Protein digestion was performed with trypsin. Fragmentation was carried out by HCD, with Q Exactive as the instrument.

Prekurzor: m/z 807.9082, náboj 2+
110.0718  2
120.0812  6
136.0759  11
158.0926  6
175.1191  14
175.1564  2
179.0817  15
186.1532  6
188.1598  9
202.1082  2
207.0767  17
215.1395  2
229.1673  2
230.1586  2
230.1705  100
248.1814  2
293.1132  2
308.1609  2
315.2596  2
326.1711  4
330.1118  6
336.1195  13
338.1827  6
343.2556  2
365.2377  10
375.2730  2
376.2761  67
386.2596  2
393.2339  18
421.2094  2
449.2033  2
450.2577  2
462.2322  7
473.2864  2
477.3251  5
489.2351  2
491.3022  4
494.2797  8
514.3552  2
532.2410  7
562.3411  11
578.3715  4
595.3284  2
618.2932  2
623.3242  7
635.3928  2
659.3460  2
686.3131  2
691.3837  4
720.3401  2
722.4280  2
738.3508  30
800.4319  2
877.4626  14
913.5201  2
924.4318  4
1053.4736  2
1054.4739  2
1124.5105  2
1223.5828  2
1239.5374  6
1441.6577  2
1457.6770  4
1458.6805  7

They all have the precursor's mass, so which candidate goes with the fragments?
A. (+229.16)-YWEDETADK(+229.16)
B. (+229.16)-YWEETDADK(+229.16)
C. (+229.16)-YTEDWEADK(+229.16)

The peptide is (+229.16)-YTEDWEADK(+229.16) (C).

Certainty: secure
Annotated peaks: Imm-Y = 136.0759, intact tag = 230.1705, a1 = 365.2377, y1 = 376.2761, b1 = 393.2339, y2 = 491.3022, b2 = 494.2797, y3 = 562.3411, a3 = 595.3284, b3 = 623.3242, y4 = 691.3837, b4-H2O = 720.3401, b4 = 738.3508, y5 = 877.4626, b5 = 924.4318, b6 = 1053.4736, b6 iso1 = 1054.4739, b7 = 1124.5105, b8 = 1239.5374